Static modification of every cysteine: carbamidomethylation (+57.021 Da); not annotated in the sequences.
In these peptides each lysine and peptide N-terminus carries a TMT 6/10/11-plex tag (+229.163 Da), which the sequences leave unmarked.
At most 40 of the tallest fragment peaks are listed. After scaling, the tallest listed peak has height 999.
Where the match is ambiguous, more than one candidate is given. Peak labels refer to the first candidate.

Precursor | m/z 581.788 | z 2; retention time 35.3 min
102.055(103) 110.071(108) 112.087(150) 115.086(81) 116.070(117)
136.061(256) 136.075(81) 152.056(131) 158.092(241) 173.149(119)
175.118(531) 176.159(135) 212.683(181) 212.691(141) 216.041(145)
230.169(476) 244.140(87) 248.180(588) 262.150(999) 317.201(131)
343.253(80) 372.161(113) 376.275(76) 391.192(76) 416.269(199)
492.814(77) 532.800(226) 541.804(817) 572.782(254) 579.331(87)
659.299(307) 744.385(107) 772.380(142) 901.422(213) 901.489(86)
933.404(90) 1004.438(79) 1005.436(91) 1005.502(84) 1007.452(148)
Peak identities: 175.118 -> y1 +R | 262.150 -> y2 +S | 391.192 -> y3 +E | 317.201 -> b1 +S | 416.269 -> b2 +V | 659.299 -> b3 +Y[Phospho] | 772.380 -> b4 +I | 901.422 -> b5 +E | 158.092 -> y1-NH3 | 244.140 -> y2-H2O | 744.385 -> a4 | 532.800 -> prec-H3PO4^2+ | 572.782 -> prec-H2O^2+ | 102.055 -> Imm-E | 112.087 -> Imm-R-NH3 | 136.075 -> Imm-Y | 216.041 -> Imm-Y(ph) | 230.169 -> whole tag
Ranking:
- SVY[Phospho]IESR 99%
Elemental formula: C45[13C]4H81N11[15N]O18P | Matched intensity: 55% | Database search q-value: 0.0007 | Organism: Homo sapiens | Observed mass: 1161.561 Da | Residues the ladder does not order: none

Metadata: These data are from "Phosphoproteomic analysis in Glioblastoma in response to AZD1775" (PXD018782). The biological source of the sample is Homo sapiens. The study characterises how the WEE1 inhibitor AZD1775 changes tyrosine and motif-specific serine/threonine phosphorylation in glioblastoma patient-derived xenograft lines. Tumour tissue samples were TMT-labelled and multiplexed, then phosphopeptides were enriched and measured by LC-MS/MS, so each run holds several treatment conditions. Sample conditions: strain: patient-derived xenograft line GBM12; material: glioblastoma xenograft tumour tissue; health: glioblastoma; method: TMT10plex labelling. Protein digestion was performed with trypsin. The fragments were produced by HCD.